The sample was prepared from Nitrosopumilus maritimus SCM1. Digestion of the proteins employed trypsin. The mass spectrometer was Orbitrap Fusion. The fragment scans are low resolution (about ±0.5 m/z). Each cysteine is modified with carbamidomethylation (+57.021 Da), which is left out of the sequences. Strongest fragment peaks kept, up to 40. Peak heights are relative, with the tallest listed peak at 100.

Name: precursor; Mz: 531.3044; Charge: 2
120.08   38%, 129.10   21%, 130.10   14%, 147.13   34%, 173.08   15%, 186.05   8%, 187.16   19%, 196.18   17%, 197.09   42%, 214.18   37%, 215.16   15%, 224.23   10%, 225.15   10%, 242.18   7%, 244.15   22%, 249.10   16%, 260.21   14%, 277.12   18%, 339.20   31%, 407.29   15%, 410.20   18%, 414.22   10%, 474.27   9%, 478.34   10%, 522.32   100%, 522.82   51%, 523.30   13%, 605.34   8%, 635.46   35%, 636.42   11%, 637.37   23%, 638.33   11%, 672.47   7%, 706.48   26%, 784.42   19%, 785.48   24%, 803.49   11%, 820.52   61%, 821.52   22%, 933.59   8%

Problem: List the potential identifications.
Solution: QINALDFIK
Estimated confidence: 99%

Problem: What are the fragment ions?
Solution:
147.13 → y1
260.21 → y2
407.29 → y3
635.46 → y5
706.48 → y6
820.52 → y7
933.59 → y8
129.10 → y1-H2O
803.49 → y7-NH3
224.23 → b2-H2O
225.15 → b2-NH3
339.20 → b3-NH3
410.20 → b4-NH3
637.37 → b6-H2O
784.42 → b7-H2O
785.48 → b7-NH3
214.18 → a2
120.08 → imm. F
636.42 → y5 M+1
821.52 → y7 M+1

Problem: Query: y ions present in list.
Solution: y1, y2, y3, y5, y6, y7 and y8.

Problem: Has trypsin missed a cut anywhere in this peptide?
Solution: No missed sites.

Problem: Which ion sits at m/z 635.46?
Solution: m/z 635.46 is due to y5, that is, the last 5 residues (LDFIK), charge 1+.